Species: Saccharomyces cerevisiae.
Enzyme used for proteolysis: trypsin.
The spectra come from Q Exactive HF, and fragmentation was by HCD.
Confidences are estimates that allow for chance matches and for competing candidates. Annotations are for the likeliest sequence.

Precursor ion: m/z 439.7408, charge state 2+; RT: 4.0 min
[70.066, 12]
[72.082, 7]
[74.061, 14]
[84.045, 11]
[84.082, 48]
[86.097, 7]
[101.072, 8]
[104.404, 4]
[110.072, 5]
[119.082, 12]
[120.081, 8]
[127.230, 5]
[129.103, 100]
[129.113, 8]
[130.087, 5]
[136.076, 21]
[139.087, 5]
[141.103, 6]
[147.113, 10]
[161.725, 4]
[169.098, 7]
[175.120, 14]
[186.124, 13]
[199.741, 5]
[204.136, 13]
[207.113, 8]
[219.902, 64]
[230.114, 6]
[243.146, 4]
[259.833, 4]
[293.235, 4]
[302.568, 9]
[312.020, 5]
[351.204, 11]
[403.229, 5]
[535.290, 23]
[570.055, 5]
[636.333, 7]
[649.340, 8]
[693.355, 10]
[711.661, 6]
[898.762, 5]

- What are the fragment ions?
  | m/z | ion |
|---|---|
| 147.113 | y1 +K |
| 204.136 | y2 +G |
| 351.204 | y3 +F |
| 535.290 | y5 +PS |
| 636.333 | y6 +T |
| 693.355 | y7 +G |
| 186.124 | b2 +GK |
| 243.146 | b3 +G |
| 129.103 | y1-H2O |
| 130.087 | y1-NH3 |
| 169.098 | b2-NH3 |
| 70.066 | P immonium |
| 74.061 | T immonium |
| 84.082 | K-NH3 immonium |
| 120.081 | F immonium |

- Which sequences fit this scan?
  GKGTPSFGK (99%)